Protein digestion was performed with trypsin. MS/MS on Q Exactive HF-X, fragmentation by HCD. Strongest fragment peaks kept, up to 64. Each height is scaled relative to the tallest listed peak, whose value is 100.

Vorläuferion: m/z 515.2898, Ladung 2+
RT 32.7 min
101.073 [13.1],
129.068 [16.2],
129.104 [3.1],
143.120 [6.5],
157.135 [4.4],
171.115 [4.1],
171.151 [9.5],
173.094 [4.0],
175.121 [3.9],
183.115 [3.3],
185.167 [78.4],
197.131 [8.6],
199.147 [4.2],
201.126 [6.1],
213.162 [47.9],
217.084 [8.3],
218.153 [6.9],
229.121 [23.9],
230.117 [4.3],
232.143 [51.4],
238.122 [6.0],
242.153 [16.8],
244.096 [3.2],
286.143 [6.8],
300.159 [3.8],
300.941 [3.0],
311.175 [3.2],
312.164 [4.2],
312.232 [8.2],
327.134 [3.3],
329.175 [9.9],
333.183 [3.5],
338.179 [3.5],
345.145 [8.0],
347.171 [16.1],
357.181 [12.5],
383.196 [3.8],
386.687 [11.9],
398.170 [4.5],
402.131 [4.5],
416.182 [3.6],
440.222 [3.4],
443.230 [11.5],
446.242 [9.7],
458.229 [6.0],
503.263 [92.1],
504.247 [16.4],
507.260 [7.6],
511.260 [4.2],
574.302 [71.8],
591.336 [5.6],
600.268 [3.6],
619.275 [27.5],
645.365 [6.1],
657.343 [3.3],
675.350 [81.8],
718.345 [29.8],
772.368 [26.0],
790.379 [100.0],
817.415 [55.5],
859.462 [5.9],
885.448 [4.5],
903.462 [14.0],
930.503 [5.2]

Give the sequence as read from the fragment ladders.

The precursor is at m/z 515.2898, its charge is 2+, and its neutral mass is 1028.565 Da.

With water plus a proton (19.018) as the starting point, the y ladder from the C-terminus reads:
y2 218.153: +199.135 = perhaps A + K (order unknown)
y3 333.183: +115.030 = D
y5 504.247: +171.064 = perhaps G + N (order unknown)
y6 619.275: +115.028 = D
y7 718.345: +99.070 = V
y8 817.415: +99.070 = V
y9 930.503: +113.088 = L/I
MH+ - last y ion: 99.07 = V

The b ions, taken from the N-terminus, build up from a proton (1.007):
b2 213.162: +212.155 = perhaps L/I + V (order unknown)
b3 312.232: +99.070 = V

Together the steps give VLVVD<gap 171.064>D<gap 199.135>, with each open stretch written as its mass. Any L could be I.

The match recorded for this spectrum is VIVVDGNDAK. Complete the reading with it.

GN weighs 171.064, for the gap of 171.064.
AK weighs 199.132, for the gap of 199.135.
Total: 1028.550 Da calculated, 1028.565 Da from the precursor.

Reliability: 99%
Peak assignments:
218.15 y_2
333.18 y_3
504.25 y_5
619.28 y_6
718.35 y_7
817.42 y_8
930.50 y_9
213.16 b_2
312.23 b_3
129.10 y_1-H2O
201.13 y_2-NH3
185.17 a_2
402.13 int(DGND)
Likely also present: GALDTAGVDGR, 2+, precursor 516.27. Ions: b_2 129.07, y_1 175.12, y_2 232.14, b_3 242.15, y_3 347.17, b_4 357.18, y_4 446.24, b_5 458.23, y_5 503.26, y_6 574.30, y_7 675.35, y_8 790.38, y_9 903.46